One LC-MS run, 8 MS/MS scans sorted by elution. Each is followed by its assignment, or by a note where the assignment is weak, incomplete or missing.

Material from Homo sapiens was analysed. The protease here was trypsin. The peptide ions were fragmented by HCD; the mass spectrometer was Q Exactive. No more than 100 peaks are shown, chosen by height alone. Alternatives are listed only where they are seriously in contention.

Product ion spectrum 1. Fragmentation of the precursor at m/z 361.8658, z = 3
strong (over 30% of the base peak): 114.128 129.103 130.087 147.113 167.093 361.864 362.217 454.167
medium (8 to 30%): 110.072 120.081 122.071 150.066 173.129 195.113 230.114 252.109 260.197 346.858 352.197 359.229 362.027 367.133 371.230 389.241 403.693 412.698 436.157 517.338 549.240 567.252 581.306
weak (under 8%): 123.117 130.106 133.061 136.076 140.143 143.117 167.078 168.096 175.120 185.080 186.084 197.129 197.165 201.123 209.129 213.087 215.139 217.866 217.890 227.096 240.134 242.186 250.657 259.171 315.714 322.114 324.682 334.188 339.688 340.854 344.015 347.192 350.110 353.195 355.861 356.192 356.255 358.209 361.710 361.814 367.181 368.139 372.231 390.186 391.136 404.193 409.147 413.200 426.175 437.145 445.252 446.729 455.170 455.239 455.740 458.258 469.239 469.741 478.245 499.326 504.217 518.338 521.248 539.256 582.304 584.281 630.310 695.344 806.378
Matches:
#1 [+57.0215]-HGDSLKEIK (likely, 75%)
#2 H[+57.0215]GDSLKEIK (unlikely, 15%)
Peaks accounted for (first sequence): 110.07 [H immonium], 129.10 [y1-H2O], 130.09 [y1-NH3], 130.11 [y1-H2O isotope], 147.11 [y1], 167.09 [a1], 168.10 [a1 isotope], 173.13 [SL-CO internal], 201.12 [SL internal], 242.19 [y2-H2O], 250.66 [y4-NH3^2], 252.11 [b2], 259.17 [y4^2], 260.20 [y2], 315.71 [y5^2], 355.86 [parent-H2O^3], 356.19 [parent-NH3^3], 359.23 [y6^2], 361.86 [parent^3], 367.13 [b3], 368.14 [b3 isotope], 371.23 [y3-H2O], 372.23 [y3-H2O isotope], 389.24 [y3], 403.69 [b7-H2O^2], 404.19 [b7-H2O^2 isotope], 412.70 [b7^2], 413.20 [b7^2 isotope], 426.18 [a4], 436.16 [b4-H2O], 445.25 [y8^2], 454.17 [b4], 455.17 [b4 isotope], 458.26 [SLKE internal], 469.24 [b8^2], 469.74 [b8^2 isotope], 499.33 [y4-H2O], 517.34 [y4], 518.34 [y4 isotope], 539.26 [a5], 549.24 [b5-H2O], 567.25 [b5], 695.34 [b6], 806.38 [b7-H2O]

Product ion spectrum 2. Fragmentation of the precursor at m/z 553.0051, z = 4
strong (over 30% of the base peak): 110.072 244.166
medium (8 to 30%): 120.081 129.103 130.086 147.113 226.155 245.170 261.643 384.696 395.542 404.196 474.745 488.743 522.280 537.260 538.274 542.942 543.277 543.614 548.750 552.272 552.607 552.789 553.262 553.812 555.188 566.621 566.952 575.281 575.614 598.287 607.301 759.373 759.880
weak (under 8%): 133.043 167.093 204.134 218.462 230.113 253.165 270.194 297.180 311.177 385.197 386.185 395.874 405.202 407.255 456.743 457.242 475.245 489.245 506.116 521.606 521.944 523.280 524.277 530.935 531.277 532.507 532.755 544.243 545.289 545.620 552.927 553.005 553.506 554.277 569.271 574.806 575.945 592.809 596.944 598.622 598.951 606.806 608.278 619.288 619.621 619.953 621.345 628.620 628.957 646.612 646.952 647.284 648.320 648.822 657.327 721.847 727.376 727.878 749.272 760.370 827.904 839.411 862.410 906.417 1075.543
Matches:
#1 LRHDVM[+15.9949]AHVHTFGHC[+47.9847]C[+57.0215]PK (probable, 90%)
Peaks accounted for: 110.07 [H immonium], 120.08 [F immonium], 129.10 [y1-H2O], 130.09 [y1-NH3], 133.04 [C(cam) immonium], 147.11 [y1], 226.16 [y2-H2O], 244.17 [y2], 245.17 [y2 isotope], 253.17 [b2-NH3], 261.64 [b4^2], 270.19 [b2], 311.18 [b5^2], 384.70 [b6^2], 385.20 [b6^2 isotope], 386.19 [y3-H2O], 404.20 [y3], 405.20 [y3 isotope], 407.26 [b3], 488.74 [b8^2], 489.25 [b8^2 isotope], 506.12 [GHC[+47.9847]C[+57.0215] internal], 522.28 [b4], 523.28 [b4 isotope], 538.27 [b9^2], 548.75 [parent-NH3^4], 553.01 [parent^4], 555.19 [y4], 598.29 [b10-NH3^2], 606.81 [b10^2], 621.35 [b5], 648.32 [b11-H2O^2], 648.82 [b11-H2O^2 isotope], 657.33 [b11^2], 721.85 [b12-H2O^2], 749.27 [y6], 759.37 [b13^2], 759.88 [b13^2 isotope], 827.90 [b14^2], 839.41 [b7], 1075.54 [b9]

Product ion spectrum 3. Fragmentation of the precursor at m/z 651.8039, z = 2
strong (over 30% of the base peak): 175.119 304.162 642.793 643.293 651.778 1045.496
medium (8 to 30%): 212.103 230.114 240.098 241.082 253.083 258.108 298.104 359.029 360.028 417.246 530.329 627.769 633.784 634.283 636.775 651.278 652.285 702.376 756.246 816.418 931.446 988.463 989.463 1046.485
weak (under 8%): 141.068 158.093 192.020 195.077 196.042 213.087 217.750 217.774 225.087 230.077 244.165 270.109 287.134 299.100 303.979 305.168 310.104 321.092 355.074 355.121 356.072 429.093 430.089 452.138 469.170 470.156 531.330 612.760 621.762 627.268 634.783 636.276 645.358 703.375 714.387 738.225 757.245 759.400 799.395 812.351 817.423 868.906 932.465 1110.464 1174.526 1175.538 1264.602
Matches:
#1 QEGGDND[+57.0215]LIER (likely, 75%)
#2 another sequence or form (unlikely, 25%)
Peaks accounted for: 158.09 [y1-NH3], 175.12 [y1], 230.08 [DN internal], 230.11 [a2], 240.10 [b2-H2O], 241.08 [b2-NH3], 258.11 [b2], 287.13 [a3], 298.10 [b3-NH3], 304.16 [y2], 305.17 [y2 isotope], 355.12 [b4-NH3], 417.25 [y3], 469.17 [b5-H2O], 470.16 [b5-NH3], 530.33 [y4], 531.33 [y4 isotope], 642.79 [parent-H2O^2], 643.29 [parent-H2O^2 isotope], 702.38 [y5], 703.38 [y5 isotope], 756.25 [b7-NH3], 757.25 [b7-NH3 isotope], 799.40 [y6-NH3], 816.42 [y6], 817.42 [y6 isotope], 931.45 [y7], 988.46 [y8], 989.46 [y8 isotope], 1045.50 [y9], 1110.46 [b10-H2O], 1174.53 [y10], 1175.54 [y10 isotope]

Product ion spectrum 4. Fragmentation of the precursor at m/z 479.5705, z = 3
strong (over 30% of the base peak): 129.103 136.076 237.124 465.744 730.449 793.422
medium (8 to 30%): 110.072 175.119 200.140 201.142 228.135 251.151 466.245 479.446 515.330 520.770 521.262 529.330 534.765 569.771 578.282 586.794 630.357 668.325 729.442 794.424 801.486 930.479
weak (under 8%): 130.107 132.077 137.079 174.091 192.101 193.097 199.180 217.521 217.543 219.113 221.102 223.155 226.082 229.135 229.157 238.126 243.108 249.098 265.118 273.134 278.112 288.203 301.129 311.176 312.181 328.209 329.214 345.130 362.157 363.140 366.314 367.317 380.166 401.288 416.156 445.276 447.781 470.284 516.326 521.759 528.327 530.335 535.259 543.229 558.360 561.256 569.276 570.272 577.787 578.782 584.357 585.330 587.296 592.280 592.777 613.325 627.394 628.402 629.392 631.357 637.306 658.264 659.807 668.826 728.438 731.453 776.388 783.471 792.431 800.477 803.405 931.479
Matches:
#1 TYNQHYN[+0.9840]NLLR (confident, 98%)
Peaks accounted for: 110.07 [H immonium], 136.08 [Y immonium], 137.08 [Y immonium isotope], 175.12 [y1], 200.14 [NL-CO internal], 201.14 [NL-CO internal isotope], 228.14 [NL internal], 237.12 [a2], 238.13 [a2 isotope], 243.11 [NQ internal], 265.12 [b2], 273.13 [HY-CO internal], 278.11 [YN internal], 288.20 [y2], 301.13 [HY internal], 380.17 [NQH internal], 401.29 [y3], 416.16 [HYN[+0.9840] internal], 465.74 [y7^2], 466.25 [y7^2 isotope], 515.33 [y4], 521.26 [y8-NH3^2], 521.76 [y8-NH3^2 isotope], 543.23 [YNQH internal], 578.28 [y9-NH3^2], 578.78 [y9-NH3^2 isotope], 586.79 [y9^2], 587.30 [y9^2 isotope], 613.33 [y5-NH3], 630.36 [y5], 631.36 [y5 isotope], 659.81 [y10-NH3^2], 668.33 [y10^2], 668.83 [y10^2 isotope], 776.39 [y6-NH3], 793.42 [y6], 794.42 [y6 isotope], 930.48 [y7], 931.48 [y7 isotope]

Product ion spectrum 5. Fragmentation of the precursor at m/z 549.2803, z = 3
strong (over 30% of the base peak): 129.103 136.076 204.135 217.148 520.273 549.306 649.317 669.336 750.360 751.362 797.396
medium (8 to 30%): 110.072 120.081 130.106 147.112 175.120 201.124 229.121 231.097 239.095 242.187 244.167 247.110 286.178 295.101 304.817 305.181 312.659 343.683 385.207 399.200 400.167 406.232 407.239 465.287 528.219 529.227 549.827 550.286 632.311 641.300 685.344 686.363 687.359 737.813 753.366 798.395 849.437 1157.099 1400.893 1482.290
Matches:
#1 [+57.0215]-VLHFDQVTENTTGK (possible, 40%)
#2 VLH[+57.0215]FDQVTENTTGK (unlikely, 30%)
#3 another sequence or form (unlikely, 30%)
Peaks accounted for (first sequence): 110.07 [H immonium], 120.08 [F immonium], 129.10 [a1], 130.11 [a1 isotope], 147.11 [y1], 201.12 [VT internal], 204.14 [y2], 231.10 [TE internal], 242.19 [a2], 305.18 [y3], 399.20 [b6^2], 406.23 [y4], 407.24 [b3], 520.27 [y5], 528.22 [HFDQ internal], 649.32 [y6], 669.34 [b5], 750.36 [y7], 751.36 [y7 isotope], 797.40 [b6], 798.40 [b6 isotope], 849.44 [y8]

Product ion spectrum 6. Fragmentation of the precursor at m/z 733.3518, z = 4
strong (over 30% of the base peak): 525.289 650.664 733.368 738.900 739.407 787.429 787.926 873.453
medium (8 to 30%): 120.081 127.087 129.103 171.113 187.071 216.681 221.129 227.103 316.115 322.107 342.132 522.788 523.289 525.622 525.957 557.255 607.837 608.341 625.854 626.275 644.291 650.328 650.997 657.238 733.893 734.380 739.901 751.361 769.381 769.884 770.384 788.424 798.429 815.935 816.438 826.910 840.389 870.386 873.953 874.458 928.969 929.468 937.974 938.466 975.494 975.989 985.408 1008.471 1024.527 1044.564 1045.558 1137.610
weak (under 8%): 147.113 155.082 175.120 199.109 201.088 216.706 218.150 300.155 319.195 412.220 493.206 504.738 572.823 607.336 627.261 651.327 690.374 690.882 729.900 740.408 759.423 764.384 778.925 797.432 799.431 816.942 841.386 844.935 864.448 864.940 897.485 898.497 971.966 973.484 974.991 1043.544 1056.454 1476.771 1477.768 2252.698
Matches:
#1 IGEEQSPEDAEDGPPELLFIH[+57.0215]GGHTAK (unlikely, 35%)
#2 IGEEQSPEDAEDGPPELLFIHGGH[+57.0215]TAK (unlikely, 35%)
#3 another sequence or form (unlikely, 30%)
Peaks accounted for (first sequence): 120.08 [F immonium], 127.09 [GP-CO internal], 129.10 [y1-H2O], 147.11 [y1], 155.08 [GP internal], 171.11 [b2], 187.07 [GE internal], 199.11 [PE-CO internal], 201.09 [AE internal], 218.15 [y2], 227.10 [PE internal], 300.16 [b3], 316.12 [GEE internal], 319.20 [y3], 342.13 [PED internal], 525.29 [y14^3], 525.62 [y14^3 isotope], 525.96 [y14^3 2nd isotope], 557.26 [b5], 625.85 [y11^2], 626.28 [b6-H2O], 627.26 [b6-NH3], 644.29 [b6], 657.24 [PEDAED internal], 690.37 [y12^2], 690.88 [y12^2 isotope], 729.90 [y13-H2O^2], 738.90 [y13^2], 739.41 [y13^2 isotope], 764.38 [y7], 778.93 [y14-NH3^2], 787.43 [y14^2], 787.93 [y14^2 isotope], 788.42 [y14^2 2nd isotope], 815.94 [y15^2], 816.44 [y15^2 isotope], 816.94 [y15^2 2nd isotope], 864.45 [y16-H2O^2], 870.39 [b8], 873.45 [y16^2], 873.95 [y16^2 isotope], 874.46 [y16^2 2nd isotope], 928.97 [y17-H2O^2], 929.47 [y17-NH3^2], 937.97 [y17^2], 973.48 [y18^2], 985.41 [b9], 1024.53 [y9], 1056.45 [b10], 1137.61 [y10], 1476.77 [y13], 1477.77 [y13 isotope]

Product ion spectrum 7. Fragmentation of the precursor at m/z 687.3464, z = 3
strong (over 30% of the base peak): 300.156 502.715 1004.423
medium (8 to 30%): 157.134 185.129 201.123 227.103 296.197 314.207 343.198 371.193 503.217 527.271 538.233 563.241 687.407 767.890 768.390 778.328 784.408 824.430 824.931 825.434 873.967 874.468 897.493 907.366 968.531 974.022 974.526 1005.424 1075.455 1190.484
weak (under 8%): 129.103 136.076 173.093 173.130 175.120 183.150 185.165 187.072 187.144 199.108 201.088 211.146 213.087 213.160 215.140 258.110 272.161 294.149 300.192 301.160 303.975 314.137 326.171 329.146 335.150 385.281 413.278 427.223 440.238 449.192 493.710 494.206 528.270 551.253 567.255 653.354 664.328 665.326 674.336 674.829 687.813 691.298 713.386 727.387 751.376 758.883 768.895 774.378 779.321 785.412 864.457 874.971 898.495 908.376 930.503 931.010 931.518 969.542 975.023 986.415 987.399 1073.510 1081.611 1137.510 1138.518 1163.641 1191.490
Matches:
#1 AEQTLGLPITDEQIQEM[+15.9949]K (probable, 90%)
Peaks accounted for: 129.10 [y1-H2O], 173.09 [a2], 201.09 [b2], 294.15 [y2], 329.15 [b3], 551.25 [y4], 664.33 [y5], 665.33 [y11-H2O^2], 674.34 [y11^2], 713.39 [b7], 774.38 [y6-H2O], 1073.51 [y9-CH4SO], 1137.51 [y9], 1138.52 [y9 isotope]

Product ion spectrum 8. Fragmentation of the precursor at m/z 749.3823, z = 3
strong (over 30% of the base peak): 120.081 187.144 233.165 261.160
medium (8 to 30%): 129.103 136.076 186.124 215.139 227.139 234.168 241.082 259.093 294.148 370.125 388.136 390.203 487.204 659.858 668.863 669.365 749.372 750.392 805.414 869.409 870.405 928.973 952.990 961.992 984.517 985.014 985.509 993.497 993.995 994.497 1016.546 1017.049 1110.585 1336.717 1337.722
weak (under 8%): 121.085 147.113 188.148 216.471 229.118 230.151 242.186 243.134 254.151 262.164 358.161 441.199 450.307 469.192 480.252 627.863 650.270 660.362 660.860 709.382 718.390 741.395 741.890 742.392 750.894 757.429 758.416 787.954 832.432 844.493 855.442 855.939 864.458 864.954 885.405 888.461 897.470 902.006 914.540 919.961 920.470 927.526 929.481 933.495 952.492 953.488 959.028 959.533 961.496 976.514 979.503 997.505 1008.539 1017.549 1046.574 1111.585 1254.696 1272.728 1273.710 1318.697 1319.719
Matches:
#1 FLEEEVYP[+15.9949]LLKPYESVM[+15.9949]K (likely, 75%)
#2 another sequence or form (unlikely, 25%)
Peaks accounted for: 120.08 [F immonium], 121.09 [F immonium isotope], 129.10 [y1-H2O], 136.08 [Y immonium], 147.11 [y1], 215.14 [LE-CO internal], 227.14 [P[+15.9949]L internal], 229.12 [EV internal], 230.15 [y2-CH4SO], 233.17 [a2], 234.17 [a2 isotope], 241.08 [EE-H2O internal], 242.19 [LK internal], 243.13 [LE internal], 259.09 [EE internal], 261.16 [b2], 262.16 [b2 isotope], 294.15 [y2], 358.16 [EEV internal], 370.13 [EEE-H2O internal], 388.14 [EEE internal], 390.20 [b3], 480.25 [y4], 487.20 [EEEV internal], 659.86 [y11-H2O^2], 660.36 [y11-H2O^2 isotope], 660.86 [y11-H2O^2 2nd isotope], 668.86 [y11^2], 669.37 [y11^2 isotope], 741.40 [y12-H2O^2], 805.41 [y7-CH4SO], 855.44 [y14-H2O^2], 855.94 [y14-H2O^2 isotope], 864.46 [y14^2], 864.95 [y14^2 isotope], 869.41 [y7], 870.41 [y7 isotope], 919.96 [y15-H2O^2], 920.47 [y15-H2O^2 isotope], 928.97 [y15^2], 929.48 [y15^2 isotope], 961.50 [y16-CH4SO^2], 961.99 [y16-CH4SO^2 isotope], 993.50 [y16^2], 994.00 [y16^2 isotope], 994.50 [y16^2 2nd isotope], 997.51 [y8], 1110.59 [y9], 1111.59 [y9 isotope], 1272.73 [y11-CH4SO], 1318.70 [y11-H2O], 1336.72 [y11], 1337.72 [y11 isotope]